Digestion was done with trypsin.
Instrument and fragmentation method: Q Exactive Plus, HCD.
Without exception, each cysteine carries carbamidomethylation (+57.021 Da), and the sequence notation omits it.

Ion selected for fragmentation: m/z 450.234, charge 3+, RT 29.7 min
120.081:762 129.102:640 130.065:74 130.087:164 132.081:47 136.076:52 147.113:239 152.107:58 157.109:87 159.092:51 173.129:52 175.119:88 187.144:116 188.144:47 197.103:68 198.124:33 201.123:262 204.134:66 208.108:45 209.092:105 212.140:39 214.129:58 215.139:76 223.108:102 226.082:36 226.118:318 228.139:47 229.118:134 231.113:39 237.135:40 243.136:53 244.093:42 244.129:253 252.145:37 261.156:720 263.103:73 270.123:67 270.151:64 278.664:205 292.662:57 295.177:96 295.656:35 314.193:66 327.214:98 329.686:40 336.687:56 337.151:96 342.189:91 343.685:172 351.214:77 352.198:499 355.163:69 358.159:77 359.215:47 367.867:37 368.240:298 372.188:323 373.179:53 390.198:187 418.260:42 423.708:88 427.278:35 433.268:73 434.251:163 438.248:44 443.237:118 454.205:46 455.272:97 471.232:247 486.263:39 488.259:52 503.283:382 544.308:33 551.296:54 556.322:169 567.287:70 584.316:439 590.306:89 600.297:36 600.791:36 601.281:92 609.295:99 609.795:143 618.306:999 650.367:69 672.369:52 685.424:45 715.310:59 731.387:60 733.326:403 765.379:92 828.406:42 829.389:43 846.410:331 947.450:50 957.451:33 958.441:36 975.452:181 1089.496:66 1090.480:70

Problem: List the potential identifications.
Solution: LGRQEFDLENK (0.99)

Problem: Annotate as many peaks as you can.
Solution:
Imm-F 120.081
y1-H2O 129.102
y1-NH3 130.087
y1 147.113
int. DL-CO 201.123
int. GR 214.129
int. LE-CO 215.139
int. EN-H2O 226.082
b4²⁺ 228.139
int. DL 229.118
int. LE 243.136
int. EN 244.093
y2-NH3 244.129
y4²⁺ 252.145
y2 261.156
int. FD 263.103
b5²⁺ 292.662
b3 327.214
int. GRQ 342.189
int. DLE 358.159
y3-H2O 372.188
y3 390.198
b7²⁺ 423.708
a4 427.278
b4-NH3 438.248
b4 455.272
int. GRQE 471.232
y4 503.283
a5 556.322
b5-NH3 567.287
b5 584.316
y5-H2O 600.297
y5-NH3 601.281
y10-H2O²⁺ 609.295
y10-NH3²⁺ 609.795
y5 618.306
b6 731.387
y6 765.379
b7-H2O 828.406
b7-NH3 829.389
b7 846.410